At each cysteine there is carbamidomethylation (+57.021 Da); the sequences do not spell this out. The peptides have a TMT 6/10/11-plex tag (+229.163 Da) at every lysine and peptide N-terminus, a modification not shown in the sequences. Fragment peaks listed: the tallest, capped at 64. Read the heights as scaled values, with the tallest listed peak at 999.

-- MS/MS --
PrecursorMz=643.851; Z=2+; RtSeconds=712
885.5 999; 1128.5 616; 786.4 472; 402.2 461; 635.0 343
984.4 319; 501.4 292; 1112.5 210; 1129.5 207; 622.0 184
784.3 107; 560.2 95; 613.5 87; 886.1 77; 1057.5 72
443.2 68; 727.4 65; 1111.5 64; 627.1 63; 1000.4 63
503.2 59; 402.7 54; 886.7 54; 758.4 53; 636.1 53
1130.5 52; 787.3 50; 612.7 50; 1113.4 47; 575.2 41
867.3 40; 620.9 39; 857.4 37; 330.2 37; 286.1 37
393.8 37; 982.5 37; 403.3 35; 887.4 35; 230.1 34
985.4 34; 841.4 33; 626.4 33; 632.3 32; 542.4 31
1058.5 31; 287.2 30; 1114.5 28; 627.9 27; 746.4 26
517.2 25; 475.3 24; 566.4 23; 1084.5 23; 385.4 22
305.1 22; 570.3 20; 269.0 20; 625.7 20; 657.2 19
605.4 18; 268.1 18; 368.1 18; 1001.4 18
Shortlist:
1) GDTGPEVVQR: 0.99
PTMs: only the fixed ones | Formula: C51[13C]4H92N15[15N]O19 | Monoisotopic mass: 1285.6829 Da | Matched intensity: 61% | Precursor neutral mass: 1285.687 Da
Ions assigned:
286.1 → y2-NH3
287.2 → b1
402.2 → y3 or b2
475.3 → a3
501.4 → y4
503.2 → b3
560.2 → b4
635.0 → prec-H2O^2
657.2 → b5
727.4 → y6
758.4 → a6
784.3 → y7
786.4 → b6
787.3 → b6 isotope
857.4 → a7
885.5 → y8
982.5 → y9-H2O
984.4 → b8
985.4 → b8 isotope
1000.4 → y9
1001.4 → y9 isotope
1112.5 → b9
1113.4 → b9 isotope

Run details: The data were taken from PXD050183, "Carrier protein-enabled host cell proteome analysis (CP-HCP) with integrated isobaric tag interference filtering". The biological material was derived from Escherichia coli. Conditions of this sample: strain: DH5-alpha; material: cell lysate digest; medium: LB broth. Digest: trypsin. MS/MS on Orbitrap Fusion, fragmentation by CID. Fragment masses are of low resolution, good to about 0.5 m/z.